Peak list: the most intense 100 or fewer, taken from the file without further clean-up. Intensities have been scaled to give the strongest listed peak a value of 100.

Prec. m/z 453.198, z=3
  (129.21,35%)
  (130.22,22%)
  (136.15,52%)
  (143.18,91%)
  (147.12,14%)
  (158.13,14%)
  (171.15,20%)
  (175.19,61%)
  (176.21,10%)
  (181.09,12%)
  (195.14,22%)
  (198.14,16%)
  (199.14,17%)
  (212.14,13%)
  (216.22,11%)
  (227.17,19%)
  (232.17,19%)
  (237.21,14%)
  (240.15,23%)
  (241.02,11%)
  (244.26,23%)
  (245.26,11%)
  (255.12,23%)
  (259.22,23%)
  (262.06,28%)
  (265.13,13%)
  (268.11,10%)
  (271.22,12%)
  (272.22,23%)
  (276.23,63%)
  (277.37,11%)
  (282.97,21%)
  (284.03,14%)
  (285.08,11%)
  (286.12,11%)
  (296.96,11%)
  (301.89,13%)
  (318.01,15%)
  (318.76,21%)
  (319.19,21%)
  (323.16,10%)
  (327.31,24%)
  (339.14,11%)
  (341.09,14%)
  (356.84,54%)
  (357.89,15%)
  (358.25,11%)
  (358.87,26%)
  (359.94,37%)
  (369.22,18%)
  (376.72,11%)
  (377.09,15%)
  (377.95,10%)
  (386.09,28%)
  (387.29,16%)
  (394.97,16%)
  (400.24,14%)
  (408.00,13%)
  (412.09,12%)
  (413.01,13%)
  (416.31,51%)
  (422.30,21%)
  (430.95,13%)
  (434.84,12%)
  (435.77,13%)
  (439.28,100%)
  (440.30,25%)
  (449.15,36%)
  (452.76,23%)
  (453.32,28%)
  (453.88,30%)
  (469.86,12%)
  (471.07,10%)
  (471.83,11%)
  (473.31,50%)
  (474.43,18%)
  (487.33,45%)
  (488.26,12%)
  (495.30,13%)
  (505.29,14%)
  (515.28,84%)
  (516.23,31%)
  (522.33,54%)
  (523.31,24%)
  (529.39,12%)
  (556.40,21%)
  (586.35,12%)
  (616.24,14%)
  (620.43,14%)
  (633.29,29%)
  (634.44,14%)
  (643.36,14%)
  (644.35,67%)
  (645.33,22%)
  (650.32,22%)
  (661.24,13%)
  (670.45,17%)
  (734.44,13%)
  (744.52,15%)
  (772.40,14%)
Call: DRNEEQM[Oxidation]YTR
Confidence: 99%
Mods: oxidation on M7 | Molecular formula: C53H84N18O22S | Calculated mass: 1356.5728 Da | Explained intensity: 28% | Cleavages seen: 7 of 9 | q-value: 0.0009 | Organism: Apis mellifera
Fragment assignments:
- y3, 439.28
- b4, 515.28
- b5, 644.35
- y2, 276.23
- y1, 175.19
- Y immonium, 136.15
- b4 M+1, 516.23
- y3 M+1, 440.30
- b2, 272.22
- y2-NH3, 259.22
- b2-NH3, 255.12
- b5 M+1, 645.33
- y6 2+ or y3-NH3, 422.30
- b3-NH3, 369.22
- b6, 772.40
- y4, 586.35

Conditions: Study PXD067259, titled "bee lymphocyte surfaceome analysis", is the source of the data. The sample analysed here came from Apis mellifera. The study maps the cell surface proteome (surfaceome) of honey bee hemocytes to catalogue proteins that mediate immune cell interactions. Hemocytes were shaved with trypsin to release surface peptides, which were analysed by shotgun proteomics alongside transcriptomics. The sample: material: hemocytes; extract: cell-surface tryptic shaving peptides. The proteins were cleaved with trypsin. Instrument used: Orbitrap Exploris 240. Fragmentation used: HCD. Fragment tolerance: 0.5 m/z.